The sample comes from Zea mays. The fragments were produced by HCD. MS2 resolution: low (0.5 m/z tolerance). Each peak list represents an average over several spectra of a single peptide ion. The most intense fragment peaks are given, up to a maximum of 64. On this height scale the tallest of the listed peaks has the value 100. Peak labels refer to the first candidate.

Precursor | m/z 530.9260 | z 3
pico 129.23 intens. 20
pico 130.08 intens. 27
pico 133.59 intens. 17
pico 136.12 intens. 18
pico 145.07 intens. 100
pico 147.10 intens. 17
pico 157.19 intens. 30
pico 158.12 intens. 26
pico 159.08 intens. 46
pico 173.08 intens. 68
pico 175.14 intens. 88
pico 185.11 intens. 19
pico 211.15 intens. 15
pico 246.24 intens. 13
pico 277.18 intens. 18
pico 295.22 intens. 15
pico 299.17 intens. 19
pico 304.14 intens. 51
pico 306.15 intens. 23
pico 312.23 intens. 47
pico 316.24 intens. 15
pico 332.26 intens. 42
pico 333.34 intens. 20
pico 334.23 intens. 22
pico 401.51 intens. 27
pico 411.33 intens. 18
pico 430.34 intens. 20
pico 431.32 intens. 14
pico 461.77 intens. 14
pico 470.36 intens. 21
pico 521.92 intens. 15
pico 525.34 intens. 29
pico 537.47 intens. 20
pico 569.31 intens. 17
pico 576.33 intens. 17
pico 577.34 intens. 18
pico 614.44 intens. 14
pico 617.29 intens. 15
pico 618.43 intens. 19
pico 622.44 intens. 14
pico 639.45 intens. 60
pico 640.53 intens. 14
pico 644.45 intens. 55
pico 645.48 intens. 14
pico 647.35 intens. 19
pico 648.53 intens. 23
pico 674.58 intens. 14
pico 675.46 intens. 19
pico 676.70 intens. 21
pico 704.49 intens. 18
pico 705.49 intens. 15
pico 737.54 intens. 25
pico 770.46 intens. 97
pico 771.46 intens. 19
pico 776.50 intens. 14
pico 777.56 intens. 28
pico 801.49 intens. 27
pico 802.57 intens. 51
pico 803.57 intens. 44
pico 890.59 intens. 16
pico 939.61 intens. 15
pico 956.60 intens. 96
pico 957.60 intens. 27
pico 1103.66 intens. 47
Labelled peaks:
175.14: y1+ +R
312.23: y2+ +H
411.33: y3+ +V
525.34: y4+ +N
639.45: y5+ +N
770.46: y6+ +M
956.60: y7+ +W
1103.66: y8+ +F
173.08: b2+ +TA
157.19: y1-H2O+
295.22: y2-NH3+
145.07: a2+
159.08: immonium W
771.46: y6+ M+1
957.60: y7+ M+1
Likeliest peptide: TALW(+15.99)FWMNNVHR
Conf.: 98%
PTMs: oxidation on W4; Molecular formula: C74H103N21O17S; Calculated mass: 1589.7562 Da; Bond coverage: 9 of 11; Source protein: Endochitinase A (CHIA, P29022); Position in protein: 218-229; Organism: Zea mays; Order not shown by the fragments: T1-A2, L3-W4